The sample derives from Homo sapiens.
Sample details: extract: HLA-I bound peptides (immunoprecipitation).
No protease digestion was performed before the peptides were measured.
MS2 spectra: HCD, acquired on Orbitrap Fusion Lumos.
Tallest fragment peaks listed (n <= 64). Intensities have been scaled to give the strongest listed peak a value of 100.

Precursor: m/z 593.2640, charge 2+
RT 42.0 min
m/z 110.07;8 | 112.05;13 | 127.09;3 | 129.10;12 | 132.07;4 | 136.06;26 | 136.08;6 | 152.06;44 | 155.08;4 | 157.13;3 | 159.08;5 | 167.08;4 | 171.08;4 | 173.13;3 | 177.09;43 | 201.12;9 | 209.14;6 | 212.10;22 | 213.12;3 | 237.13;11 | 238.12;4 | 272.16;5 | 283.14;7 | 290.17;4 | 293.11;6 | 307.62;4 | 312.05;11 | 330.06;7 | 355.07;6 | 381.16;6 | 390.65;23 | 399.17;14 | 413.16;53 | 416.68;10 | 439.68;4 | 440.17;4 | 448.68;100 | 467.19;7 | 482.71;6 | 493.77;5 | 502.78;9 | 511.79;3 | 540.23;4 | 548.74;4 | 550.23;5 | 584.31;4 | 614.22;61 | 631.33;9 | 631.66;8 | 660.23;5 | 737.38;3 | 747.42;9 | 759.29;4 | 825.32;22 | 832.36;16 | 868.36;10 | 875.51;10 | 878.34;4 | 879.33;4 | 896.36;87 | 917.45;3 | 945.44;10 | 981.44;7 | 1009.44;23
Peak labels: y2 +SA = 177.09 | y3 +L = 290.17 | b2 +HV = 237.13 | b4 +DD = 467.19 | b5 +M[Oxidation] = 614.22 | b5 2+ = 307.62 | b7 +PN = 825.32 | b7 2+ = 413.16 | b8 +A = 896.36 | b8 2+ = 448.68 | b9 +L = 1009.44 | b10 2+ +S = 548.74 | y2-H2O = 159.08 | y3-H2O = 272.16 | b5-CH4SO = 550.23 | b8-CH4SO = 832.36 | b8-H2O = 878.34 | b8-NH3 = 879.33 | b8-H2O 2+ = 439.68 | b8-NH3 2+ = 440.17 | b9-CH4SO = 945.44 | b10-NH3 2+ = 540.23 | a2 = 209.14 | a8 = 868.36 | a9 = 981.44 | internal LS-CO = 173.13 | internal LS = 201.12 | internal PN = 212.10 | internal PNA = 283.14 | immonium H = 110.07
Leading candidate: HVDDM[Oxidation]PNALSA (0.99)
Error: +0.2 ppm; Explained intensity: 66%; Bonds covered: 7 of 10; Source protein: Hemoglobin subunit alpha (HBA1, P69905); Protein's organism: Homo sapiens; Neutral mass: 1184.513 Da